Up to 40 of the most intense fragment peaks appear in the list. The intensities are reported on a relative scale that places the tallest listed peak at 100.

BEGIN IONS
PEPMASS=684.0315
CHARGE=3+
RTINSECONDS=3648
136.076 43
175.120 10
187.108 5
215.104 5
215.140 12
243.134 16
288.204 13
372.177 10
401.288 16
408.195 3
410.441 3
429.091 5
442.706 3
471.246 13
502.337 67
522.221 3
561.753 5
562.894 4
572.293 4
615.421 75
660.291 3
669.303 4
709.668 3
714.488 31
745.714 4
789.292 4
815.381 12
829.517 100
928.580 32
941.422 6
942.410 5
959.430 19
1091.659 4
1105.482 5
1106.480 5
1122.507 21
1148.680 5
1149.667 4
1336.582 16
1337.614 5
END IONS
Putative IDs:
#1 LEEVTNESGYVDVLTLLR	high
Modified residues: none
Precursor error: +4.7 ppm
Cleavages seen: 15 of 17
Organism: Homo sapiens
Order not fixed by the main ion series: L1-E2, N6-E7
Annotated peaks:
m/z 136.076: imm Y
m/z 175.120: y1
m/z 187.108: internal VD-CO
m/z 215.104: internal VD
m/z 215.140: a2
m/z 243.134: b2
m/z 288.204: y2
m/z 372.177: b3
m/z 401.288: y3
m/z 471.246: b4
m/z 502.337: y4
m/z 572.293: b5
m/z 615.421: y5
m/z 714.488: y6
m/z 815.381: b7
m/z 829.517: y7
m/z 928.580: y8
m/z 941.422: b9-H2O
m/z 942.410: b9-NH3
m/z 959.430: b9
m/z 1122.507: b10
m/z 1148.680: y10
m/z 1336.582: b12

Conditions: Source organism: Homo sapiens. Proteins were cut into peptides with trypsin. Fragmentation used: HCD.